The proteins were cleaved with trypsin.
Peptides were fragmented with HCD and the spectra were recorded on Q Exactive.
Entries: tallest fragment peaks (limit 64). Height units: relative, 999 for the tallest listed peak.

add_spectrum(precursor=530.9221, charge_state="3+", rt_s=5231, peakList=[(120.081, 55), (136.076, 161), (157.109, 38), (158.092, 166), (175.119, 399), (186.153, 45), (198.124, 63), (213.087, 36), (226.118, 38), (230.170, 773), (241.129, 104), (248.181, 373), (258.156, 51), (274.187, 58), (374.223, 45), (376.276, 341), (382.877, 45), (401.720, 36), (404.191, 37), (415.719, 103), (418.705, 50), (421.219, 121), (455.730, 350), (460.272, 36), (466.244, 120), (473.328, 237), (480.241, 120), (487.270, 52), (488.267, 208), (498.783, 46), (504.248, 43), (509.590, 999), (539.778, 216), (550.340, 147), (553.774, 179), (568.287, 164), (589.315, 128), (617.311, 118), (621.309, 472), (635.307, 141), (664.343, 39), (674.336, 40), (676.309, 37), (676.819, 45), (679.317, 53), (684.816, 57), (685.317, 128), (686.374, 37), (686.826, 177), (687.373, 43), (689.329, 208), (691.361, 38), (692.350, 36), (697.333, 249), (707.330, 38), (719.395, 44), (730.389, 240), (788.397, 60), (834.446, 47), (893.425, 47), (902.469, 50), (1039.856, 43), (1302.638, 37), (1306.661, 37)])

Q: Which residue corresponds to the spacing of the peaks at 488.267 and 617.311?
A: Observed difference: 129.044. Matching residue: glutamate (E). Residue mass: 129.043.

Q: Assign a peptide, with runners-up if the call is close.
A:
* (tmt)-SGNEGREFYM(ox)R 99%

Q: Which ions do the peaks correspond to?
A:
y1: 175.119
b2: 374.223
b3: 488.267
b4: 617.311
b5: 674.336
b6^2: 415.719
b7^2: 480.241
b8^2: 553.774
b9^2: 635.307
y1-H2O: 157.109
y1-NH3: 158.092
y2-CH4SO: 258.156
y3-CH4SO: 421.219
y4-CH4SO: 568.287
y5-CH4SO: 697.333
a3: 460.272
a4: 589.315
prec-CH4SO^3: 509.590
F immonium: 120.081
Y immonium: 136.076
tag ion: 230.170

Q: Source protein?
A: Fibulin-5 (FBLN5, Q9UBX5), residues 385 to 395.

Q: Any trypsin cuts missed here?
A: The number of missed sites is 1: after R6.